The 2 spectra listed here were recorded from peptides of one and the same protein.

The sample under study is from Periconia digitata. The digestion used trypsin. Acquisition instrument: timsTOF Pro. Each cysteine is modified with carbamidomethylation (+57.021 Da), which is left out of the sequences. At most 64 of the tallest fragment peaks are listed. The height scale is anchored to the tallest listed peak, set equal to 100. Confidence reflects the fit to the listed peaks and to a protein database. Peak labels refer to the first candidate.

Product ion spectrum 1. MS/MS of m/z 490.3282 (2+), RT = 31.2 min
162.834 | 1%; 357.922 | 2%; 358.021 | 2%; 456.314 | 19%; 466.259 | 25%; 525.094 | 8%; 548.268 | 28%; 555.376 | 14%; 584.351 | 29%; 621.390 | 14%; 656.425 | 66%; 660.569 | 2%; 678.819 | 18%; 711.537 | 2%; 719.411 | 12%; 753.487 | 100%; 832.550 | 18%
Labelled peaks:
y4: 456.31
y5: 555.38
y6: 656.43
y7: 753.49
Rank 1: LLPTVLPVK
Certainty: confident

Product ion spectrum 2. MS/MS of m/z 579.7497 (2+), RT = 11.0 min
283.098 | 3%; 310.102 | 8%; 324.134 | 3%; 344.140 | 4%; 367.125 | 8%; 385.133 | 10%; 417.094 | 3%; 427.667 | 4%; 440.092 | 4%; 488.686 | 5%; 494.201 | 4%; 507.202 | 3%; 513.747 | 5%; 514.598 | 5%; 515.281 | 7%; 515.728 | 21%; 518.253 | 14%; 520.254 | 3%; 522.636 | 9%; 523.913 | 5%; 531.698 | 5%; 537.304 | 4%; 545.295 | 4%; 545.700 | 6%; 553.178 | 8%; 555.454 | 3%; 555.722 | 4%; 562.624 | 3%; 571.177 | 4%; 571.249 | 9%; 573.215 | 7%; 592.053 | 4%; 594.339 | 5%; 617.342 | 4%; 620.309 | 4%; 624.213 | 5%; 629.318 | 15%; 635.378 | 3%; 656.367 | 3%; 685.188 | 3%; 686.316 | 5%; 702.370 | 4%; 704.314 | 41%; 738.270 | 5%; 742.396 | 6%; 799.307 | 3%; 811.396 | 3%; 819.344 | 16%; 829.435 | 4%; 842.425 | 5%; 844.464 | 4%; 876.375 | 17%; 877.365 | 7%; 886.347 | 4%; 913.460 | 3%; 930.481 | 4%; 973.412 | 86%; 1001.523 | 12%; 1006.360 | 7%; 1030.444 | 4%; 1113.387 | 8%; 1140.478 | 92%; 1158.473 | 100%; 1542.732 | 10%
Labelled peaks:
y4: 518.25
y6: 704.31
y7: 819.34
y8: 876.38
y9: 973.41
y10: 1030.44
y10^2+: 515.73
y6-18: 686.32
b6-17: 553.18
b8-18: 738.27
parent-17^2+: 571.25
int(PGDD): 385.13
Rank 1: QGPGDDADIDR
Certainty: confident

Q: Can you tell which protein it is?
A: Transcription factor BYE1 (PDIGIT_LOCUS4873, A0A9W4U9B2).

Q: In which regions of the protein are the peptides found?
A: QGPGDDADIDR (582-592), LLPTVLPVK (645-653).

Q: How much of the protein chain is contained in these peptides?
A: They account for 20 of the protein's 932 residues (2%).